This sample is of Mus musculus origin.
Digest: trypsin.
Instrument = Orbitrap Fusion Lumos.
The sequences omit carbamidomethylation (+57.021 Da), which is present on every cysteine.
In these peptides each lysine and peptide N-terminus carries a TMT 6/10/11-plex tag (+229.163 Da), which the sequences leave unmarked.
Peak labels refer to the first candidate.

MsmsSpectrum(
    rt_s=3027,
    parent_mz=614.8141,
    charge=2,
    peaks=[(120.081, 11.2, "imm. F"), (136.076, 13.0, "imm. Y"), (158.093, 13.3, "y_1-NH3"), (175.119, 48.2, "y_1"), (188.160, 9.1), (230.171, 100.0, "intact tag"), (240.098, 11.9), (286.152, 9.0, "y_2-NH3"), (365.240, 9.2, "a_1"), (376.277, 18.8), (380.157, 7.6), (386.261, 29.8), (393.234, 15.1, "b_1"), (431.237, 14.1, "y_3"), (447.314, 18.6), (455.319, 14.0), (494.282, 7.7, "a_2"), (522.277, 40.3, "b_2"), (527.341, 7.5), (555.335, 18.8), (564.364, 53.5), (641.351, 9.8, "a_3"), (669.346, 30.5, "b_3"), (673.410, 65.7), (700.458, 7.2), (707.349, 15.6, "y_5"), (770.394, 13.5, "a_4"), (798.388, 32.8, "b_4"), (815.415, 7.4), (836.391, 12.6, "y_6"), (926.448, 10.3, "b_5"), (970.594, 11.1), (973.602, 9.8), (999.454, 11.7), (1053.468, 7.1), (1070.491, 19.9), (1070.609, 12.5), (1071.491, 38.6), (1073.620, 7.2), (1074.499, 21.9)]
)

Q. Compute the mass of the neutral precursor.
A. The m/z less the proton mass (1.00728), all multiplied by 2, is 1227.614 Da.

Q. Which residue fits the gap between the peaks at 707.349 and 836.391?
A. The gap amounts to 129.042; the matching residue is glutamate (E) at residue mass 129.043.

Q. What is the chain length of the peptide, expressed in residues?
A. Peptide length = 7 residues.

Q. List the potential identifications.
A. YEFEQQR
Confidence: 0.99
Not ruled out: none in contention

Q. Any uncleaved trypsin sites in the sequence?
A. Zero.

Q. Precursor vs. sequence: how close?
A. The theoretical m/z is 614.8116, which gives an error of +4.0 ppm.

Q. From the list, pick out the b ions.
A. b1, b2, b3, b4 and b5.